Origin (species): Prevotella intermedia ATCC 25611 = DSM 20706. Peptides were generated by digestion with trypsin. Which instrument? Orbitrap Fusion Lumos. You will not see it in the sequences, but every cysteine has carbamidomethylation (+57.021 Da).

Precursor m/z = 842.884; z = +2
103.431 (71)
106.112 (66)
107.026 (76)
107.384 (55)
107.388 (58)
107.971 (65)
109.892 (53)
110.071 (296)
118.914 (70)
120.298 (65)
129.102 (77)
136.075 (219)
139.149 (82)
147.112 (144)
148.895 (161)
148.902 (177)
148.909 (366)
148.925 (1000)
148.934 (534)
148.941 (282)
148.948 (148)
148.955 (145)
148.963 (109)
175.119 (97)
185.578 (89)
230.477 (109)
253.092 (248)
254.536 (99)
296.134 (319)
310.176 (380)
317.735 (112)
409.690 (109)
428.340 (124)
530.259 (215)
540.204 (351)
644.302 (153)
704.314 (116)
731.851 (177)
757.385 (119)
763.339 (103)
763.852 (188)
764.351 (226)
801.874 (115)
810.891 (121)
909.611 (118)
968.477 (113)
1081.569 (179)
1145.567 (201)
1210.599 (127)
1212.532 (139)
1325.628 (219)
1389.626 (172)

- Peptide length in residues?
  Length: 14 residues.

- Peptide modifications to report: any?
  Yes; oxidation on M7.

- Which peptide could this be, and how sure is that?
  GTHDELM(+15.99)QLNGYYK
Estimated confidence: 99%

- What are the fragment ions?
  y1	147.112
y2	310.176
y4	530.259
y5	644.302
y6	757.385
y9	1145.567
y11	1389.626
y12^2	763.852
b3	296.134
b5	540.204
b11	1212.532
y1-H2O	129.102
y8-CH4SO	968.477
y9-CH4SO	1081.569
y11-CH4SO	1325.628
y12-CH4SO^2	731.851
H immonium	110.071
Y immonium	136.075
y12^2+i	764.351

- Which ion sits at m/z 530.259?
  The peak at m/z 530.259 comes from y4, that is, the last 4 residues (GYYK), charge 1+.

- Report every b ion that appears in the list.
  b3, b5 and b11.